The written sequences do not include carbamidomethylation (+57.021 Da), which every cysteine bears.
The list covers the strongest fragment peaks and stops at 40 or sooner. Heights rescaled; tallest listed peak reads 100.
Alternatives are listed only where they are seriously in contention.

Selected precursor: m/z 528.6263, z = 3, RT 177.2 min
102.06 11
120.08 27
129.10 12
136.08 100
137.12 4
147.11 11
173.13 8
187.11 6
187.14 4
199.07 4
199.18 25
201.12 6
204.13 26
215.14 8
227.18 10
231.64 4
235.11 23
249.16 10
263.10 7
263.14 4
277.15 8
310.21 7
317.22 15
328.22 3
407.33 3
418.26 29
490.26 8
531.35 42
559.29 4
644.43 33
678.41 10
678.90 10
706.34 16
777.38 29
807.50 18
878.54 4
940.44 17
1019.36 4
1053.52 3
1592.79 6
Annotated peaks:
147.11,y1
204.13,y2
317.22,y3
418.26,y4
531.35,y5
644.43,y6
807.50,y7
878.54,y8
490.26,b4
706.34,b6
777.38,b7
940.44,b8
1053.52,b9
129.10,y1-H2O
187.11,y2-NH3
201.12,y4-NH3^2
559.29,b5-H2O
187.14,int IT-CO
199.18,int LI-CO
215.14,int IT
227.18,int LI
235.11,int AY
249.16,int YL-CO
263.10,int DF
277.15,int YL
310.21,int LIT-H2O
328.22,int LIT
102.06,immonium E
120.08,immonium F
136.08,immonium Y
Assignment: KDFVSEAYLITLGK - moderate; alternatively KDFVSEAYLLTLGK - very low
Observed mass: 1582.857 Da

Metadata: The sample was taken from Homo sapiens. The sample: material: FFPE prostate tissue; method: super-SILAC spike-in, SAX fractionation, Q Exactive. Digestion of the proteins employed trypsin. Ion dissociation was performed by HCD.